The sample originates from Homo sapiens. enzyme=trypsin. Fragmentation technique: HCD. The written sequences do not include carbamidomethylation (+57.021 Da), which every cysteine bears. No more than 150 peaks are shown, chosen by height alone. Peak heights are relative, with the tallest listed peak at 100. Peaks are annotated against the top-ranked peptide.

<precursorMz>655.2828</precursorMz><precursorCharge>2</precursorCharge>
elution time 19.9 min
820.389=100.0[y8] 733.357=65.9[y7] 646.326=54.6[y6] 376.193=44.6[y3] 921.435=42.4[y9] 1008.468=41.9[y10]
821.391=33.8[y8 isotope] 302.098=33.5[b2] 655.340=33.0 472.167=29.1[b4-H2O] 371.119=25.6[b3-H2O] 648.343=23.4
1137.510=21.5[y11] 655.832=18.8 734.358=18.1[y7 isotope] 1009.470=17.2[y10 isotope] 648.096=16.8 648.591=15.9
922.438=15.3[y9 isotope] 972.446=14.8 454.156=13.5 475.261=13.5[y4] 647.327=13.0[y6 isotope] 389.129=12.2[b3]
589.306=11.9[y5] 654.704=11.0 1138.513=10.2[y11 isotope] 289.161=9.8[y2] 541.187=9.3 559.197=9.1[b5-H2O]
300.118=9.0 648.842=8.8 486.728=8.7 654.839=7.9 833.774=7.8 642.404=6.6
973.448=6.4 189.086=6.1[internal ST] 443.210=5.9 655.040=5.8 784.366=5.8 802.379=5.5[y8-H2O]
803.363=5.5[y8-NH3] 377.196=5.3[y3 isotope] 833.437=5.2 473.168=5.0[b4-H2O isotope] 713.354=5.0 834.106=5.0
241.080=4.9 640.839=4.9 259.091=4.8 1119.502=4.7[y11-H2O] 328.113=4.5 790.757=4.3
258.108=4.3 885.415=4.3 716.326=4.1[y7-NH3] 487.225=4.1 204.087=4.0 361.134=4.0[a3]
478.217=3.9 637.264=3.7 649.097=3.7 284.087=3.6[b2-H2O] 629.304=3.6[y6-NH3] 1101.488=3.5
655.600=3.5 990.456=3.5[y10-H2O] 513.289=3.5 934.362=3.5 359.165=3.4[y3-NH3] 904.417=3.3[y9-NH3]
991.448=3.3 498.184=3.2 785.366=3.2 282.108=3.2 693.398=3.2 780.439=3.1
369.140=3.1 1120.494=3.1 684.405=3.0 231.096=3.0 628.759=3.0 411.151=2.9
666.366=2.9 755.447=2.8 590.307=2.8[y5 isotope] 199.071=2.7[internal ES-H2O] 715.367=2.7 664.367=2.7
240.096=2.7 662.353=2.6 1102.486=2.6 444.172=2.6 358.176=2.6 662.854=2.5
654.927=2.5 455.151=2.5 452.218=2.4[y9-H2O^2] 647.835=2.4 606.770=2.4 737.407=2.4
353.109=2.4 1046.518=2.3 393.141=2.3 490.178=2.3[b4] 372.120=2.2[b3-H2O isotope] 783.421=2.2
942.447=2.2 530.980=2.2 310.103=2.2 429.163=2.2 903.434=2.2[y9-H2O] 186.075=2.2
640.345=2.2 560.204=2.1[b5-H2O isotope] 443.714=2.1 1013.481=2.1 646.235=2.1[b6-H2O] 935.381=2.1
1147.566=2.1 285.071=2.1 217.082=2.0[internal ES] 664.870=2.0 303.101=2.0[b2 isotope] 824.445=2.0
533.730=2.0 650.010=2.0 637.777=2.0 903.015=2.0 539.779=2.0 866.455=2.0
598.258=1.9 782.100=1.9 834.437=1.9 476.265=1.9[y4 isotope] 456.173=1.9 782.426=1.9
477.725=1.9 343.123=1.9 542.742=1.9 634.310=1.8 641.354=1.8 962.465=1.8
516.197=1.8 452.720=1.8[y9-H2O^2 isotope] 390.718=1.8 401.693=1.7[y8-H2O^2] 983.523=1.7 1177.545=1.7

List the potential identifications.
(+43.01)-EESTSSGNVSNR
Chance of being right: 99%